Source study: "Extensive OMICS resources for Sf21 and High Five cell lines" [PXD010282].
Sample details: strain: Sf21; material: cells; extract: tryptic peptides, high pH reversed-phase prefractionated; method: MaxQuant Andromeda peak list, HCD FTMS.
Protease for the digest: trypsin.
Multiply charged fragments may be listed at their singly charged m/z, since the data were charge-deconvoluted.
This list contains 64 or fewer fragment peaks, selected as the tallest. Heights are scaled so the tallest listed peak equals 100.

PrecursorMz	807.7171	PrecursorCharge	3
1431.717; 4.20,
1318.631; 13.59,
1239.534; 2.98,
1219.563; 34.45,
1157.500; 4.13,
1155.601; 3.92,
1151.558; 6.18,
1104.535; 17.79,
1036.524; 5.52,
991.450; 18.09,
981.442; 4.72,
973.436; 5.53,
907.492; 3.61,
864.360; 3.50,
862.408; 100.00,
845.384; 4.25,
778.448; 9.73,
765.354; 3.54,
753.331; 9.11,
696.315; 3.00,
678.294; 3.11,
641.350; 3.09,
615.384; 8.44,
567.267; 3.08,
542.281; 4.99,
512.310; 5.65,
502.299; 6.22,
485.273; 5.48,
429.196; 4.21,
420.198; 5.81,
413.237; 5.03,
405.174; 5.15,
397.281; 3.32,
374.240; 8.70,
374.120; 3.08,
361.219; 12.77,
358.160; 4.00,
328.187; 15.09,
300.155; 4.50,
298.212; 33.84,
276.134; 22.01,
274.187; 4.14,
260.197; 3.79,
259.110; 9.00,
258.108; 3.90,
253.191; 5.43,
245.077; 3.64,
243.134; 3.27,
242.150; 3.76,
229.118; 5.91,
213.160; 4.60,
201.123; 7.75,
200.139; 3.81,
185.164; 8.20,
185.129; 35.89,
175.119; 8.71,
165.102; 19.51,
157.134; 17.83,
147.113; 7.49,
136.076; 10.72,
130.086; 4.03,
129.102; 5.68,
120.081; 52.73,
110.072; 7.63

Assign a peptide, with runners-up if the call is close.
FQEPGHQFADLDEEYLQNLK (0.99)

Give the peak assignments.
{"y1 +K": 147.113, "y2 +L": 260.197, "y3 +N": 374.240, "y4 +Q": 502.299, "y5 +L": 615.384, "y6 +Y": 778.448, "y7 +E": 907.492, "y8 +E": 1036.524, "y9 +D": 1151.558, "b2 +FQ": 276.134, "b3 +E": 405.174, "b6 +PGH": 696.315, "b10": 1157.500, "y1-H2O": 129.102, "y1-NH3": 130.086, "y4-NH3": 485.273, "b2-NH3": 259.110, "b6-H2O": 678.294, "internal ADL": 300.155, "internal LDE": 358.160, "internal DEE": 374.120, "internal PGHQ": 420.198, "internal PGHQF": 567.267, "Imm-H": 110.072, "Imm-F": 120.081, "Imm-Y": 136.076}

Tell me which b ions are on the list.
b2, b3, b6 and b10.

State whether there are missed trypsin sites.
No site was missed.